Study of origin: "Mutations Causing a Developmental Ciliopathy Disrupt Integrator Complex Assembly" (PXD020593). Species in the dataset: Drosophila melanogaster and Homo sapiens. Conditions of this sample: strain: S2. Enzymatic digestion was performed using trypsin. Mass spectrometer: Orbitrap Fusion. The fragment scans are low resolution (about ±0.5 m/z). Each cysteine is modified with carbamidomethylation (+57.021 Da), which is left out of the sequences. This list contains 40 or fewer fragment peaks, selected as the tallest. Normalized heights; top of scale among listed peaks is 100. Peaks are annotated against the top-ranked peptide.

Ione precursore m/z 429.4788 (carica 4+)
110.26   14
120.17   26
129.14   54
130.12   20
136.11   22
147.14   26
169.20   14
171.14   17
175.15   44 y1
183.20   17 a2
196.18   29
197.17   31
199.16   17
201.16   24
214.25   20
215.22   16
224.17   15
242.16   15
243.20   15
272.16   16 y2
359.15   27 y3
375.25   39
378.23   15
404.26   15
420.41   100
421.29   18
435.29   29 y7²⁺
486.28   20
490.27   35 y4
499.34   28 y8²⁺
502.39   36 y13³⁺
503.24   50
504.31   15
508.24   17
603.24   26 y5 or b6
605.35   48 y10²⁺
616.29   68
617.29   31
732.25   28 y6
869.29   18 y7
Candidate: IPPPTPDKHELMSPR
Chance of being right: 99%
Calculated mass: 1713.8872 Da
Precursor mass error: -0.7 ppm
Bonds covered: 9 of 14
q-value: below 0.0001
Protein match: Double parked, isoform A (dup, Q7JVY2)
Order not shown by the fragments: I1-P2, P3-T5, P6-D7, E10-L11